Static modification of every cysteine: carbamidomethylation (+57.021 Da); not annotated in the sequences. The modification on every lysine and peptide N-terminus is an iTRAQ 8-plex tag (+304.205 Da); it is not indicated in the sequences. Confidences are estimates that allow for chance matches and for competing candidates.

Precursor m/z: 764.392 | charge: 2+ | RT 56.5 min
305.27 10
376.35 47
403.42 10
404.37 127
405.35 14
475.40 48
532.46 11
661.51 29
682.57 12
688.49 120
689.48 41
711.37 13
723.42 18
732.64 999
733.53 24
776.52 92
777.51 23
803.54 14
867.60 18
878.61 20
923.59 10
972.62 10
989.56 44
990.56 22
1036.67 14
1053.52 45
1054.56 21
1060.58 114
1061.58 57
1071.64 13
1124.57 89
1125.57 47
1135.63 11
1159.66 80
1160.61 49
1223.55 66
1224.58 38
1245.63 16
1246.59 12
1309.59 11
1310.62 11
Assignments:
m/z 1053.52: y8
m/z 1124.57: y9 +A
m/z 404.37: b1 +V
m/z 475.40: b2 +A
m/z 532.46: b3 +G
m/z 661.51: b4 +E
m/z 776.52: b5 +D
m/z 1135.63: b8 +M[+15.9949]LV
m/z 376.35: a1
m/z 405.35: b1 M+1
m/z 777.51: b5 M+1
m/z 1054.56: y8 M+1
m/z 1125.57: y9 M+1
Peptide call: VAGEDM[+15.9949]LVW[+31.9898]R
Conf.: 0.90
Alternatives: n/a
PTMs: oxidation on M6 and dioxidation on W9 | Chemical formula: C59[13C]7H106N17[15N]O21S | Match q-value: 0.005 | Measured neutral mass: 1526.769 Da | Order not fixed by the main ion series: M6-V8, W9-R10

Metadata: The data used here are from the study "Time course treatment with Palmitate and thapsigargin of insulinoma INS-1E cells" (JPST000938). Derived from Rattus rattus. Recorded for this sample: material: INS-1E insulinoma cells; strain: INS-1E. The protease here was trypsin. Instrument: LTQ Orbitrap Velos (fragmentation by CID). Low-resolution MS/MS; allow 0.5 m/z on fragment masses.